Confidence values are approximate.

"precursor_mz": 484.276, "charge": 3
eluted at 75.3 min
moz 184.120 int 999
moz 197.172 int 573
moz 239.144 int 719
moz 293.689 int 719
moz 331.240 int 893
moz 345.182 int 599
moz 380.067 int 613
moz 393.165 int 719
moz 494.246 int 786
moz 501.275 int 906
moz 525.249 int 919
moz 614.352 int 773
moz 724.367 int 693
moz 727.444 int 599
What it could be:
1) KATEAILSLDSFR (confidence 0.90)
Backbone bonds with an ion: 3 of 12; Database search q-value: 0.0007; Measured neutral mass: 1449.806 Da; Order not shown by the fragments: K1-A5, S8-R13
Marked peaks: 501.275 = b5 | 614.352 = b6 | 724.367 = y6 | 727.444 = b7

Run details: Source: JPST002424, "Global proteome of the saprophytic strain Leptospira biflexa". Sample conditions: organism: Leptospira biflexa; strain: serovar Patoc strain Patoc 1 (Paris); fraction: gel section 11. The protein sample was treated with trypsin for digestion. MS used: Q Exactive.